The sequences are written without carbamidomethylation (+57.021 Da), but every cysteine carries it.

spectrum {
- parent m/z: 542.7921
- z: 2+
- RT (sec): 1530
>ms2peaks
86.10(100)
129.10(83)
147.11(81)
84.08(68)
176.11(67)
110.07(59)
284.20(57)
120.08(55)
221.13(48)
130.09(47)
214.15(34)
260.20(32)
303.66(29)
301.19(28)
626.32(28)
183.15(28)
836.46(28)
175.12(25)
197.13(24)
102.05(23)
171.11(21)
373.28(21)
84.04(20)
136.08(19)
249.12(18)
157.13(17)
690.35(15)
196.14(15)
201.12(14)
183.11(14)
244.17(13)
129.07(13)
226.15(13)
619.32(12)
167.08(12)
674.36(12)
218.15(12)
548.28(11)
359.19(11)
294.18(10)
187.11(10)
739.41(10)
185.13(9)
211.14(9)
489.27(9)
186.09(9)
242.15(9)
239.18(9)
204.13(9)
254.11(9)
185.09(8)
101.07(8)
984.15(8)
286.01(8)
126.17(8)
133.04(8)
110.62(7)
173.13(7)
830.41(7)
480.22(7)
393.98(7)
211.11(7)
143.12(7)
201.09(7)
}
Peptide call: FTPLHEAAAK
Confidence in the match: 99%
Calculated monoisotopic mass: 1083.5713 Da; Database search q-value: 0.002; Observed mass: 1083.570 Da; Order not fixed by the main ion series: F1-T2, H5-A8
Interpreted peaks: 86.10 -> immonium L/I, 129.10 -> y1-H2O, 147.11 -> y1, 84.08 -> immonium K-NH3, 110.07 -> immonium H, 120.08 -> immonium F, 221.13 -> a2, 130.09 -> y1-NH3, 626.32 -> y6, 836.46 -> y8, 102.05 -> immonium E, 84.04 -> immonium E-H2O, 249.12 -> b2, 201.12 -> y2-NH3, 619.32 -> int PLHEAA, 218.15 -> y2, 548.28 -> int PLHEA, 739.41 -> y7

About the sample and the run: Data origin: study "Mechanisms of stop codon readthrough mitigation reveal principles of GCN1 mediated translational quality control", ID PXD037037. Species listed for the study: Caenorhabditis elegans and Homo sapiens. Digested with trypsin. Precursors were fragmented using HCD; instrument: Q Exactive HF.